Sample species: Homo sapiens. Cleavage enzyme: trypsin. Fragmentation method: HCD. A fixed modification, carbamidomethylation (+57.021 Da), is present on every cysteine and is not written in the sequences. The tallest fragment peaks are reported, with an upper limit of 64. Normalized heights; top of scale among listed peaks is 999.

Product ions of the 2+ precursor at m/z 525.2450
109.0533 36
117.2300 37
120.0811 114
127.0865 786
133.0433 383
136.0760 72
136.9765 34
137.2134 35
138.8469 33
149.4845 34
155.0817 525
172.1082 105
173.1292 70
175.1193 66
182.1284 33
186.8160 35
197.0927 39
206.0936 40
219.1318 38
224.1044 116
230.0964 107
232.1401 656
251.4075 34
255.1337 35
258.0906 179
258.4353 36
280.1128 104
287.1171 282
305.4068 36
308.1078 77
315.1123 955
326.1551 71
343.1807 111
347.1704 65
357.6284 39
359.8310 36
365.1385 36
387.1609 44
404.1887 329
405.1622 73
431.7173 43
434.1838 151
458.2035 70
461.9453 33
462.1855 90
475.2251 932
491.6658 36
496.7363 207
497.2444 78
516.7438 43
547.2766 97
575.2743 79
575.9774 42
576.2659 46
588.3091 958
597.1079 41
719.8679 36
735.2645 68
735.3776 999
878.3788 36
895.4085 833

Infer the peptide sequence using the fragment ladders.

The precursor ion at m/z 525.2450 carries charge 2+, so its neutral mass is 1048.475 Da.

Start at 19.018 (water plus a proton) and follow the y series from the C-terminus:
y1 175.1193: +156.1015 = R
y2 232.1401: +57.0208 = G
y3 347.1704: +115.0303 = D
y4 404.1887: +57.0183 = G
y5 475.2251: +71.0364 = A
y6 588.3091: +113.0840 = L/I
y7 735.3776: +147.0685 = F
y8 895.4085: +160.0309 = C(+57.02)
Last y -> MH+ (whole peptide): 154.07 = a gap that may be G + P (this step gives no order)

Series: b; read from: N-terminus; start: a proton (1.007):
b2 155.0817: +154.0744 = a gap that may be G + P (this step gives no order)
b3 315.1123: +160.0306 = C(+57.02)
b4 462.1855: +147.0732 = F

That gives <154.0744>CFLAGDGR; these steps do not settle the rest. Any L could be I.

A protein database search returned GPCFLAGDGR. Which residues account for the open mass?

- GP: calculated 154.074, observed 154.0744
Its calculated mass is 1048.476 Da, and the precursor gives 1048.475.

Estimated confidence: very strong, 99%
Explained peaks:
y1	175.1193
y2	232.1401
y3	347.1704
y4	404.1887
y5	475.2251
y6	588.3091
y7	735.3776
y8	895.4085
y9 2+	496.7363
b2	155.0817
b3	315.1123
b4	462.1855
y4-NH3	387.1609
y5-NH3	458.2035
y8-NH3	878.3788
a2	127.0865
a3	287.1171
a4	434.1838
internal PC-CO	230.0964
internal PC	258.0906
internal CF-CO	280.1128
internal CF	308.1078
internal PCF	405.1622
immonium F	120.0811
immonium C(cam)	133.0433